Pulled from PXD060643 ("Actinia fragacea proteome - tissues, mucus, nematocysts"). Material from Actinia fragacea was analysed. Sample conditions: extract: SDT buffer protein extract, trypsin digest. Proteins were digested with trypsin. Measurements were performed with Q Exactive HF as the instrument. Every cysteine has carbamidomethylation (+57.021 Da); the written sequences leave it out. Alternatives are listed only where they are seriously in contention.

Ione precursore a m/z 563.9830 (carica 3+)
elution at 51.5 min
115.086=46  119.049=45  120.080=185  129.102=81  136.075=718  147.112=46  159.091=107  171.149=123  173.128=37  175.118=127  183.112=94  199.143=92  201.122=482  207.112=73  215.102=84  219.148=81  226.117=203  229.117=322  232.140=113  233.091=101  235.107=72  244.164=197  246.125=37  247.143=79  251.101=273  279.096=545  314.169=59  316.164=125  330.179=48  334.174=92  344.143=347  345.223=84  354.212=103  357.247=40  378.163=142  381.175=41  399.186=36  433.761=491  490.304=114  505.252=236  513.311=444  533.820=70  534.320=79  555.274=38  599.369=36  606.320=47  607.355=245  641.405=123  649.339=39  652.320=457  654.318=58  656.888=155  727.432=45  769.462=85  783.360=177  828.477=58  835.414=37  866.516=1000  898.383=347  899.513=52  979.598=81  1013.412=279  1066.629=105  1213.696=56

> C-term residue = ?
It is arginine (R).

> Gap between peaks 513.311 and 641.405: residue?
Gap: 128.094 | Match: lysine (K) | Residue mass: 128.095

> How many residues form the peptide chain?
Length: 15 residues.

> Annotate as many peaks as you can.
y1 175.118
y5 513.311
y6 641.405
y7 769.462
y8 866.516
y8++ 433.761
y9 979.598
y9++ 490.304
y10 1066.629
y10++ 533.820
y11 1213.696
y11++ 607.355
y12++ 656.888
b2 279.096
b3 378.163
a2 251.101
int. VV-CO 171.149
int. SL-CO 173.128
int. SL-H2O 183.112
int. VV 199.143
int. SL 201.122
int. FS-CO 207.112
int. DV 215.102
int. VF-CO 219.148
int. PQ 226.117
int. FS 235.107
int. VF 247.143
int. DVV 314.169
int. VFS-H2O 316.164
int. VFS 334.174
int. PQK 354.212
imm(F) 120.080
imm(Y) 136.075
y10++ isotope 534.320

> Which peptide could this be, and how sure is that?
YDVVFSLPQKPGLAR 99%

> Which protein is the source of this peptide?
Aminopeptidase NAALADL1 (LOC116299362, A0A6P8I5P1, Actinia tenebrosa), residues 135 to 149.

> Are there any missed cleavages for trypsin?
Zero.

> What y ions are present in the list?
y1, y5, y6, y7, y8, y9, y10, y11 and y12.